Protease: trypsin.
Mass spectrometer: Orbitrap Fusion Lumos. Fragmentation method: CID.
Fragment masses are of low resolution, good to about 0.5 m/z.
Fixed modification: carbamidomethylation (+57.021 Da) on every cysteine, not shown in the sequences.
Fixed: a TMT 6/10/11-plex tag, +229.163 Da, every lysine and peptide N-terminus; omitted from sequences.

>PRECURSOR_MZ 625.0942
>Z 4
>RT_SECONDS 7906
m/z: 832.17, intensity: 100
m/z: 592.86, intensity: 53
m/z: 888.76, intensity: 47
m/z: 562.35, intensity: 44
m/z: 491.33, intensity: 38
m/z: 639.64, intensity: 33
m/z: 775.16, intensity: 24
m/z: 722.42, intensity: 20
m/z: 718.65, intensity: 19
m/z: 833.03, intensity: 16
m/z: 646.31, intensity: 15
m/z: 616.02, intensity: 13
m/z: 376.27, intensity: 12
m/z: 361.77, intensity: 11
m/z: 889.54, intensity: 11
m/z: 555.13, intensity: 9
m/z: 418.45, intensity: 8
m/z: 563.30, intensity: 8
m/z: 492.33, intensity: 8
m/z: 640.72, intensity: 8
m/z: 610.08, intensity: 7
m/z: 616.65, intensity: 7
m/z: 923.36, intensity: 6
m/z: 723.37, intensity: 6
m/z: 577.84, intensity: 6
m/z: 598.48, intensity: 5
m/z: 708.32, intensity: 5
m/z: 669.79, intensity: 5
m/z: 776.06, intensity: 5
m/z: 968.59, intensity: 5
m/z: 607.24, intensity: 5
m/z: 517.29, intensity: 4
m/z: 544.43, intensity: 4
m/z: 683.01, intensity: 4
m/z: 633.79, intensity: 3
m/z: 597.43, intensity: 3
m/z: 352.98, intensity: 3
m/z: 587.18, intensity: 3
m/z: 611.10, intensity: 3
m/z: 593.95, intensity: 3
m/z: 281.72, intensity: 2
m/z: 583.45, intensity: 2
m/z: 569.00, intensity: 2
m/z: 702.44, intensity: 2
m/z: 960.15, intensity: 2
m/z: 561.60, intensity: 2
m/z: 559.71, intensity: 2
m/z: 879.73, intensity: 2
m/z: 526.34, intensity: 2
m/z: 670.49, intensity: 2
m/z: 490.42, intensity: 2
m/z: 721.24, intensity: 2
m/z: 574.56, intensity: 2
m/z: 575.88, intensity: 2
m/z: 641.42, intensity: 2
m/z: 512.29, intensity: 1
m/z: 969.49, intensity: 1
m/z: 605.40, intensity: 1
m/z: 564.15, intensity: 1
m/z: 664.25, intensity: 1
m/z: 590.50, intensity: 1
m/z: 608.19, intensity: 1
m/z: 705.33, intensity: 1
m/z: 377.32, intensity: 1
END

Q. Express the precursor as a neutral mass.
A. Mass (neutral) 2496.348 Da, computed as (m/z − 1.00728) × 4.

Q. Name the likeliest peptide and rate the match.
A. DVYDYLRPIALNLCADK, 99%

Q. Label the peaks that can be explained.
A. y3 2+ = 281.72; y4 2+ or b4 2+ = 361.77; y1 = 376.27; y1 iso1 = 377.32; y5 2+ = 418.45; y2 = 491.33; y2 iso1 = 492.33; y3-H2O = 544.43; y3 = 562.35; y3 iso1 = 563.30; b7 2+ = 577.84; y13 3+ = 592.86; b3 = 607.24; b3 iso1 = 608.19; b9 2+ = 683.01; b10 2+ or y16 3+ = 718.65; y4 or b4 = 722.42; b11 2+ = 775.16; b12 2+ = 832.17; y13 2+ or b13 2+ = 888.76; b14 2+ = 968.59

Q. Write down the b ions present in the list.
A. b3, b7, b9, b11, b12 and b14.

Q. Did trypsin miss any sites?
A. No site was missed.

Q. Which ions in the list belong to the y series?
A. y1, y2, y3, y5 and y13.